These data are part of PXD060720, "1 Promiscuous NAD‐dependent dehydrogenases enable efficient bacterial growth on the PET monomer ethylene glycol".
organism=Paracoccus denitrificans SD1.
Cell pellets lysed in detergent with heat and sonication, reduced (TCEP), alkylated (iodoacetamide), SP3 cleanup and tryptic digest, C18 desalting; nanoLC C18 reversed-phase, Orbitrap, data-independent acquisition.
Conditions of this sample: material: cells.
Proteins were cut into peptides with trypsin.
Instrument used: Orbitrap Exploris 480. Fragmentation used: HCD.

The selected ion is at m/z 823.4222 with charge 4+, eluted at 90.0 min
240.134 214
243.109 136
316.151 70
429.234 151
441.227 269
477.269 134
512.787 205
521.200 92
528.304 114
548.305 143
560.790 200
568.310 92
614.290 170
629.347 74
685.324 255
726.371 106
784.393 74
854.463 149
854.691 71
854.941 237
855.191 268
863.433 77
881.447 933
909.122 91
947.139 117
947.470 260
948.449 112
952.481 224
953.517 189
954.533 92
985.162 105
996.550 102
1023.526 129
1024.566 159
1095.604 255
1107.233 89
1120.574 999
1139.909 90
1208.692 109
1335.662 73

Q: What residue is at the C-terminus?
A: That is histidine (H).

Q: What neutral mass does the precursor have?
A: Applying (m/z − 1.00728) × 4 yields 3289.660 Da.

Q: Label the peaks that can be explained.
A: 240.134 (PAA internal), 243.109 (y2), 316.151 (VTD internal), 429.234 (b4), 441.227 (y9++), 521.200 (QDYN internal), 528.304 (b5), 560.790 (y12++), 568.310 (PVATAQ internal), 614.290 (y6), 629.347 (b6), 685.324 (y7), 784.393 (y8), 854.463 (b9), 863.433 (y9-H2O), 881.447 (y9), 952.481 (y10), 953.517 (b10), 1023.526 (y11), 1024.566 (b11), 1095.604 (b12), 1120.574 (y12), 1208.692 (b13), 1335.662 (y14)

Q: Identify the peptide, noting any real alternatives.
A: {"LVTDVTGPAVAALVQDYNQSQPAAPVATAQASH": "99%"}